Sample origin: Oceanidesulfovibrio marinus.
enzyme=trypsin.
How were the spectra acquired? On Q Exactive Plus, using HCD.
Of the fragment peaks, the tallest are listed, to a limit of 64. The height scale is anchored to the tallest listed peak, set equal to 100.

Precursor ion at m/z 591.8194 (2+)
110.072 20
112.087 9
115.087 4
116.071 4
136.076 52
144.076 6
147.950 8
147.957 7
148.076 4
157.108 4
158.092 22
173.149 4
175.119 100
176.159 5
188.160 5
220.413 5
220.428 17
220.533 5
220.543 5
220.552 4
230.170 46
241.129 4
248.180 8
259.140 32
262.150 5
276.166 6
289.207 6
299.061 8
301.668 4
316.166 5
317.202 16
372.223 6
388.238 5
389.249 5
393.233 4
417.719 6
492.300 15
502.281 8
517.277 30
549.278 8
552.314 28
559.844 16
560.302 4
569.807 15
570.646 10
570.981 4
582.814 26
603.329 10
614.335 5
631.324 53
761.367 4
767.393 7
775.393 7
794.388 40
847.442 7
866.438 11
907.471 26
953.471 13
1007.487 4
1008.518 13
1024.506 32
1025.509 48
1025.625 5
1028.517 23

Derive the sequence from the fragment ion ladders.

Precursor record: m/z 591.8194 | charge 2+ | neutral mass 1181.624 Da.

Stepping through the y ions from the C-terminus, beginning from water plus a proton (19.018):
y1 175.119: +156.101 = R
y2 276.166: +101.047 = T
y3 389.249: +113.083 = L/I
y4 552.314: +163.065 = Y
y ion 866.438: +314.124 = a gap that fits Q + W (order open)
Taking the last y ion from MH+ leaves 316.19 = S with the terminal +229.16

Beginning at a proton (1.007), read the b ions from the N-terminus:
b1 317.202: +316.195 = S with the terminal +229.16
b2 388.238: +71.036 = A
b3 502.281: +114.043 = N
b4 631.324: +129.043 = E
b5 794.388: +163.064 = Y
b6 907.471: +113.083 = L/I
b7 1008.518: +101.047 = T
The whole peptide (MH+ - H2O) lies 156.10 above the last b ion, matching R

The peptide [TMT6plex]-SANEYLTR is the match, with a theoretical mass of 1181.624 Da. These steps cannot tell L from I.

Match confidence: 99%
Assignments:
112.087 imm(R-NH3)
136.076 imm(Y)
157.108 y1-H2O
158.092 y1-NH3
175.119 y1
230.170 cleaved tag
259.140 y2-NH3
276.166 y2
289.207 a1
317.202 b1
372.223 y3-NH3
388.238 b2
389.249 y3
502.281 b3
552.314 y4
582.814 parent-H2O²⁺
603.329 a4
631.324 b4
794.388 b5
866.438 y7
907.471 b6
1008.518 b7